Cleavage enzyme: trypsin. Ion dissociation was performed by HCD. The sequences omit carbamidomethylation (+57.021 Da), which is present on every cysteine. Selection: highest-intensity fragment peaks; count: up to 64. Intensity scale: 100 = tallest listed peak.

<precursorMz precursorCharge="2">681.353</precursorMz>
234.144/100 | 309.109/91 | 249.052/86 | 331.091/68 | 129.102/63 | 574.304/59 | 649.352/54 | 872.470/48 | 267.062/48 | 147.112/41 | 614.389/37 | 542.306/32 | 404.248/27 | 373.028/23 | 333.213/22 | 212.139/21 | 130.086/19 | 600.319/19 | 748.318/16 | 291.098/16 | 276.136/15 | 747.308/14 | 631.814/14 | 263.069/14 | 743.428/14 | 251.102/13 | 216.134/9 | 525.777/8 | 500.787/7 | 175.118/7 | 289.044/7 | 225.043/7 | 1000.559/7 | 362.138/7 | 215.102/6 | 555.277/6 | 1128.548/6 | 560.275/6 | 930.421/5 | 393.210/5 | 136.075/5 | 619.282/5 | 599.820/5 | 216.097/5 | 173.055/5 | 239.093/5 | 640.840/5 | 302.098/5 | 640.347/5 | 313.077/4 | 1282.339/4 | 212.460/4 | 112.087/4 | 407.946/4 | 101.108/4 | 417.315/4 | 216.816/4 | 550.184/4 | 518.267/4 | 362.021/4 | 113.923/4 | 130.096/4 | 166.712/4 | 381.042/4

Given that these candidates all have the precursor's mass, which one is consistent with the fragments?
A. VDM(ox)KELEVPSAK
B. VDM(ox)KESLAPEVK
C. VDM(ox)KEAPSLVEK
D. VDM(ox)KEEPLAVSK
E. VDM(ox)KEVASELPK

Which one? D, VDM(ox)KEEPLAVSK. Matched b and y ions: 10 for A, 10 for B, 10 for C, 16 for D and 10 for E.

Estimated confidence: near certain
Annotation: y1+ = 147.112; y2+ = 234.144; y3+ = 333.213; y4+ = 404.248; y6+ = 614.389; y7+ = 743.428; y8+ = 872.470; y9+ = 1000.559; y9++ = 500.787; y10++ = 574.304; y11++ = 631.814; b2+ = 215.102; b3+ = 362.138; b5+ = 619.282; b6+ = 748.318; b10+ = 1128.548; y1-H2O+ = 129.102; y1-NH3+ = 130.086; y2-H2O+ = 216.134; y10-CH4SO++ = 542.306; y11-CH4SO++ = 599.820; b5-CH4SO+ = 555.277; parent-CH4SO++ = 649.352; imm. K = 101.108